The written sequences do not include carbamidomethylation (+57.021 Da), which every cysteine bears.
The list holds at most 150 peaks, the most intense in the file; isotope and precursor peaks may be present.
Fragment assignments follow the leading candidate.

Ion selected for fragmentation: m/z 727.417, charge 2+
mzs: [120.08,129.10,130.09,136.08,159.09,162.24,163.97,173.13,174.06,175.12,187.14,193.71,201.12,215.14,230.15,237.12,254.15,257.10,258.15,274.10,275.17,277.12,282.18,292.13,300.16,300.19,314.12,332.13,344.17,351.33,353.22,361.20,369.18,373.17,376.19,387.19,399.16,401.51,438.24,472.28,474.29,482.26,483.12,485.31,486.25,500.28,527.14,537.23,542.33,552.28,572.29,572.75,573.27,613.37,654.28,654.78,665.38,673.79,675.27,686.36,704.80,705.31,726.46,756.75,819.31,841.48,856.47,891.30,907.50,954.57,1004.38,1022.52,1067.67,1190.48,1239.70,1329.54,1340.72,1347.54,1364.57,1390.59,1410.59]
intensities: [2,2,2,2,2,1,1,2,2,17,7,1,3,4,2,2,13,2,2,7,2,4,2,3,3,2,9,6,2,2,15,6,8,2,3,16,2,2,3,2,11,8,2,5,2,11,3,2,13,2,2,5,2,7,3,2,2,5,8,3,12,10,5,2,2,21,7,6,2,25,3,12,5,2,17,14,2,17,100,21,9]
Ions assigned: 485.31 y4+, 542.33 y5+ +G, 613.37 y6+ +A, 954.57 y9+ +LDL, 1239.70 y12+ +GDI, 215.14 b2+ +LT, 387.19 b4+ +GD, 500.28 b5+ +I, 129.10 y1-H2O+, 130.09 y1-NH3+, 254.15 b3-H2O+, 369.18 b4-H2O+, 482.26 b5-H2O+, 187.14 a2+, 472.28 a5+, 274.10 internal-TGD, 300.16 internal-DLA
Candidates:
1. LTGDILDLAGPQLK: confident, 98%
PTMs: none
Formula: C65H112N16O21
Calculated mass: 1452.8188 Da
Bond coverage: 6 of 13
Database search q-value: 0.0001
Neutral mass: 1452.819 Da

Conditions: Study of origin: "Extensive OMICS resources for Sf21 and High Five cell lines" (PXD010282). Species listed for the study: Spodoptera frugiperda and Trichoplusia ni. The sample: strain: High Five; material: cells; extract: tryptic peptides, high pH reversed-phase prefractionated; method: MaxQuant Andromeda peak list, HCD FTMS. Proteins were proteolysed with trypsin. Peaks come from MaxQuant's processed lists, in which most multiply charged fragments are given as 1+.